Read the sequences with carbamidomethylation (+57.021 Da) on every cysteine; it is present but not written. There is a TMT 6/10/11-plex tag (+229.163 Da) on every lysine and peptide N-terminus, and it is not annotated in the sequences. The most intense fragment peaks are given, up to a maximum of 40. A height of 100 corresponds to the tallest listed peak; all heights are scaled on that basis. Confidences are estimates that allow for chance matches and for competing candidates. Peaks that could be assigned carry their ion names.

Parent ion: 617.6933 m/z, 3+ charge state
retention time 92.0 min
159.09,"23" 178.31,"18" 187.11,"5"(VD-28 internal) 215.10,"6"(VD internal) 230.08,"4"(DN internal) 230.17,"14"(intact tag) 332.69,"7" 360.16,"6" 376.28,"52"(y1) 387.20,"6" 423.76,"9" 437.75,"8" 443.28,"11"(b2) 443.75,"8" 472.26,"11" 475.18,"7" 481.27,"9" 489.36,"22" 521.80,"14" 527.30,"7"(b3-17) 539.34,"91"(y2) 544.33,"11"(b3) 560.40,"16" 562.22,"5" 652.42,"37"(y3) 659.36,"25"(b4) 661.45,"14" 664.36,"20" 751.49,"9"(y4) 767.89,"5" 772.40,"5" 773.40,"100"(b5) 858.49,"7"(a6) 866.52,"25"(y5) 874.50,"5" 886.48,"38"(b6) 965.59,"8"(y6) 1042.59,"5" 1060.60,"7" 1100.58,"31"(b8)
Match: NVTDNIVDVIYK, probability 99%
Modified residues: only the fixed ones
Molecular formula: C78[13C]8H141N17[15N]2O25
Matched intensity: 68%
Cleavages seen: 10 of 11
Observed mass: 1850.058 Da
Apparently also in the isolation window: APEHPISVPFDDSWTALK, 4+, precursor 617.84. Ions: 489.36 (y2), 560.40 (y3), 661.45 (y4), 664.36 (b4), 874.50 (b6), 1060.60 (b8)

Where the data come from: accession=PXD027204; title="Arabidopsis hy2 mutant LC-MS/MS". The sample analysed here came from Arabidopsis thaliana. The study asks how the phytochromobilin synthase gene HY2 takes part in the salt stress response of Arabidopsis. Seedlings of wild type (Col-4) and the hy2 mutant were treated with 200 mM NaCl or water (mock) for 5 h. Proteins were compared by TMT6-labelled quantitative proteomics with peptide pre-fractionation. Conditions of this sample: strain: Col-4; material: seedlings; genotype: wild type; medium: half-strength Murashige and Skoog, 1% sucrose, agar; fraction: 5. Proteins were subjected to digestion with trypsin. The peptide ions were fragmented by HCD; the mass spectrometer was Orbitrap Fusion Lumos.